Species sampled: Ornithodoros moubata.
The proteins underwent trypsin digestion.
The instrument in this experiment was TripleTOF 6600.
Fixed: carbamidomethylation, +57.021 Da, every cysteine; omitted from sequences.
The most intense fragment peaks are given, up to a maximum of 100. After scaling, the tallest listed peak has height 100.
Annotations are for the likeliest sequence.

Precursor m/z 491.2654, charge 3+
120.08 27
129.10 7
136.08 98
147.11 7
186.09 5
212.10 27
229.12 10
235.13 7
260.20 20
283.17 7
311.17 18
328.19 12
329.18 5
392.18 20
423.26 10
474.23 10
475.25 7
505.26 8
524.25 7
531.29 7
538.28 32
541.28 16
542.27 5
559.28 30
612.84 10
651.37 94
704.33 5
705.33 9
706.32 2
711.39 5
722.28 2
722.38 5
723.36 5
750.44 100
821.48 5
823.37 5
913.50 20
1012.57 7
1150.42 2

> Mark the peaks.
[(147.11, "y1 +K"), (260.20, "y2 +L"), (423.26, "y3 +Y"), (538.28, "y4 +D"), (651.37, "y5 +L"), (750.44, "y6 +V"), (913.50, "y7 +Y"), (1012.57, "y8 +V"), (559.28, "b5"), (541.28, "b5-18"), (542.27, "b5-17"), (704.33, "b6-18"), (705.33, "b6-17"), (531.29, "a5"), (212.10, "int. PN"), (229.12, "int. LD"), (311.17, "int. PNV"), (392.18, "int. LDY"), (474.23, "int. PNVY"), (505.26, "int. LDYL"), (120.08, "imm F"), (136.08, "imm Y")]

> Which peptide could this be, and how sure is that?
FTPNVYVLDYLK (confidence 99%)

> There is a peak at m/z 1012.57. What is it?
m/z 1012.57 corresponds to y8, i.e. the last 8 residues (VYVLDYLK), charge 1+.

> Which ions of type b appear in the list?
b5.